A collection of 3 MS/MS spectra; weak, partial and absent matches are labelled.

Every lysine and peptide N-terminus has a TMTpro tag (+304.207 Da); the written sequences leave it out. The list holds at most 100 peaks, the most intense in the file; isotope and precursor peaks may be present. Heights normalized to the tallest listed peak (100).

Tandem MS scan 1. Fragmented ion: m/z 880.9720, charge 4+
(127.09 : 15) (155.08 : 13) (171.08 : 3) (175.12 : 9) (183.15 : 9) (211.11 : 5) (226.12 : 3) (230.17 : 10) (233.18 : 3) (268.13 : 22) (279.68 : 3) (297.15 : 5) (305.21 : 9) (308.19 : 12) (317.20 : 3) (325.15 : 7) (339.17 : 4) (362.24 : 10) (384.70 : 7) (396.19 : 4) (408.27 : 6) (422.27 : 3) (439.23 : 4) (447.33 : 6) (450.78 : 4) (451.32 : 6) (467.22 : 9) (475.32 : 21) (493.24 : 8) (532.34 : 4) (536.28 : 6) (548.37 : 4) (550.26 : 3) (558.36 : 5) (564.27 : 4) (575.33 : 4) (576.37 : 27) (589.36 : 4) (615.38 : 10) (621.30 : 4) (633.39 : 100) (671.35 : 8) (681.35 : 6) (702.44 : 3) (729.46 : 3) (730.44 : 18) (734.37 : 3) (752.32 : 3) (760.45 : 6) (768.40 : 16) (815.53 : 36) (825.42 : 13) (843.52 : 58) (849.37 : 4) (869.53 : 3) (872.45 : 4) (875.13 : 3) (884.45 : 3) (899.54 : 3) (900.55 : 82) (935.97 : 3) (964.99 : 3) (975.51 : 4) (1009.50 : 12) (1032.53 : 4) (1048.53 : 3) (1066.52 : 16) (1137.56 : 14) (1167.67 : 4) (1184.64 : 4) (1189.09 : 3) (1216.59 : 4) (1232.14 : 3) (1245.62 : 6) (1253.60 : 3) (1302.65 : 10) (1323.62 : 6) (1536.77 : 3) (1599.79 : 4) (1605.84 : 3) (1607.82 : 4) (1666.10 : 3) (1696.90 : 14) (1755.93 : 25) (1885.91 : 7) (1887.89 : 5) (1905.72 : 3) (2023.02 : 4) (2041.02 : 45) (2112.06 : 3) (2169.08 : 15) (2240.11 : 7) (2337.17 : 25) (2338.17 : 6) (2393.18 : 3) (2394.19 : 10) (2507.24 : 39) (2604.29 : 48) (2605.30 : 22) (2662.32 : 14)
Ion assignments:
| m/z | ion |
|---|---|
| 175.12 | y1 |
| 362.24 | b1 |
| 475.32 | b2 |
| 576.37 | b3 |
| 633.39 | b4 |
| 730.44 | b5 |
| 843.52 | b6 |
| 900.55 | b7 |
| 1167.67 | b10 |
| 2041.02 | y19-NH3 |
| 2112.06 | y20-NH3 |
| 2169.08 | y21-NH3 |
| 2240.11 | y22-NH3 |
| 2337.17 | y23-NH3 |
| 2394.19 | y24-NH3 |
| 2507.24 | y25-NH3 |
| 2604.29 | y26-NH3 |
| 1302.65 | y26-NH3(2+) |
| 558.36 | b3-H2O |
| 615.38 | b4-H2O |
| 447.33 | a2 |
| 548.37 | a3 |
| 702.44 | a5 |
| 815.53 | a6 |
| 127.09 | int. GP-CO |
| 155.08 | int. GP |
| 171.08 | int. P(ox)G |
| 211.11 | int. PP(ox) |
| 226.12 | int. GPA |
| 268.13 | int. GPP(ox) |
| 297.15 | int. PAGA |
| 325.15 | int. GPP(ox)G |
| 339.17 | int. P(ox)GPA |
| 396.19 | int. P(ox)GPAG |
| 467.22 | int. P(ox)GPAGA |
| 493.24 | int. PP(ox)GPAG |
| 305.21 | intact tag |
| 2338.17 | y23-NH3 13C |
| 2605.30 | y26-NH3 13C |
Best candidate: GLTGPIGPP(ox)GPAGANGEKGEVGPPGPSGSTGAR
Assignment confidence: 0.35
Observed mass: 3519.859 Da

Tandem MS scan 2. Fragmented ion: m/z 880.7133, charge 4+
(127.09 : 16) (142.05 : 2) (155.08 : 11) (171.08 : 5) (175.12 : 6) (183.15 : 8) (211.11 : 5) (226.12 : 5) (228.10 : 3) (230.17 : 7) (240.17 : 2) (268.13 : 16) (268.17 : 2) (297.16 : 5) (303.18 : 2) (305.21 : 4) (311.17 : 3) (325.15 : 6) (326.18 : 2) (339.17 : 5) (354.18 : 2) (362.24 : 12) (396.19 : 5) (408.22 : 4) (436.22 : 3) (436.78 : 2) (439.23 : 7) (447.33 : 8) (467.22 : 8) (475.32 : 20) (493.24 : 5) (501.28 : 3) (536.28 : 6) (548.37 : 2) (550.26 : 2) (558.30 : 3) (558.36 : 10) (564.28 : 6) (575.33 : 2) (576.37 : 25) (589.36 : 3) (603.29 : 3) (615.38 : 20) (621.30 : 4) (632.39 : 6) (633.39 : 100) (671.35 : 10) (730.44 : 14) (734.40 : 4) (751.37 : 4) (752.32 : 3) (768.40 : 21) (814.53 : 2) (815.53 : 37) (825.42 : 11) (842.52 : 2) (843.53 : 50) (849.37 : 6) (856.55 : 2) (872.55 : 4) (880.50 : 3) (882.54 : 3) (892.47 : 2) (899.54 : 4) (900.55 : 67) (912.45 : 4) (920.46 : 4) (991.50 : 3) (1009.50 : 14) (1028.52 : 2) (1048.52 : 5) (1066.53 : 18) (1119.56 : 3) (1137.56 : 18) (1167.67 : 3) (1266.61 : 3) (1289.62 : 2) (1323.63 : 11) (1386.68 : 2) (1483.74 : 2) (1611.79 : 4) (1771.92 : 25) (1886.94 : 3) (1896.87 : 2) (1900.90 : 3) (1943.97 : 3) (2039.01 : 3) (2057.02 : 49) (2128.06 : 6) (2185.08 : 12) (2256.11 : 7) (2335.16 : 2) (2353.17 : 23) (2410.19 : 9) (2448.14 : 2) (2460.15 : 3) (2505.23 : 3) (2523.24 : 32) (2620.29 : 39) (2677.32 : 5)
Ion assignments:
| m/z | ion |
|---|---|
| 175.12 | y1 |
| 303.18 | y3 |
| 501.28 | y5 |
| 558.30 | y6 |
| 671.35 | y7 |
| 768.40 | y8 |
| 825.42 | y9 |
| 912.45 | y10 |
| 1009.50 | y11 |
| 1066.53 | y12 |
| 1137.56 | y13 |
| 1266.61 | y14 |
| 1323.63 | y15 |
| 2353.17 | y23 |
| 2410.19 | y24 |
| 2523.24 | y25 |
| 2620.29 | y26 |
| 2677.32 | y27 |
| 362.24 | b1 |
| 475.32 | b2 |
| 576.37 | b3 |
| 633.39 | b4 |
| 730.44 | b5 |
| 843.53 | b6 |
| 900.55 | b7 |
| 1167.67 | b10 |
| 751.37 | y8-NH3 |
| 991.50 | y11-H2O |
| 1048.52 | y12-H2O |
| 1119.56 | y13-H2O |
| 2335.16 | y23-H2O |
| 2505.23 | y25-H2O |
| 558.36 | b3-H2O |
| 615.38 | b4-H2O |
| 882.54 | b7-H2O |
| 447.33 | a2 |
| 548.37 | a3 |
| 815.53 | a6 |
| 872.55 | a7 |
| 127.09 | int. GP-CO |
| 155.08 | int. GP |
| 171.08 | int. P(ox)G |
| 211.11 | int. PP(ox) |
| 226.12 | int. AGP |
| 268.13 | int. GPP(ox) |
| 268.17 | int. GPI |
| 325.15 | int. GPP(ox)G |
| 339.17 | int. PSGP |
| 734.40 | int. DKGE |
| 305.21 | intact tag |
Best candidate: GLTGPIGPP(ox)GP(ox)AGAP(ox)GDKGEAGPSGPP(ox)GPTGAR
Assignment confidence: 0.75
Observed mass: 3518.824 Da

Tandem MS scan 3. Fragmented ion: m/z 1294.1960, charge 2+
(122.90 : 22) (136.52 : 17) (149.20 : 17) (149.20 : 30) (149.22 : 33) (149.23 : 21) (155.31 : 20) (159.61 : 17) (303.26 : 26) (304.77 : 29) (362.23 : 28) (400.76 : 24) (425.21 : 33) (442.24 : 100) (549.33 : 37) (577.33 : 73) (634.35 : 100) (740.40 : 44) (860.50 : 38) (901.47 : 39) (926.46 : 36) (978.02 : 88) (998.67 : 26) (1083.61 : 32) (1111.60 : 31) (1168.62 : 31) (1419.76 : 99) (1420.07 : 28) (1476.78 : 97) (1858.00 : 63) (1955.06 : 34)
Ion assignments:
| m/z | ion |
|---|---|
| 442.24 | y4 |
| 740.40 | y7 |
| 926.46 | y9 |
| 1419.76 | y14 |
| 1476.78 | y15 |
| 362.23 | b1 |
| 577.33 | b3 |
| 634.35 | b4 |
| 901.47 | b7 |
| 1111.60 | b9 |
| 1168.62 | b10 |
| 425.21 | y4-NH3 |
| 549.33 | a3 |
| 1083.61 | a9 |
Best candidate: GSQGPP(ox)GPIGPP(ox)GLIGEQGIP(ox)GPR
Assignment confidence: 0.30
Observed mass: 2586.377 Da

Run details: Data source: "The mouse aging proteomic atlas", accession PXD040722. The sample under study is from Mus musculus. Proteolytic enzyme: trypsin. The spectra were recorded on Orbitrap Fusion Lumos.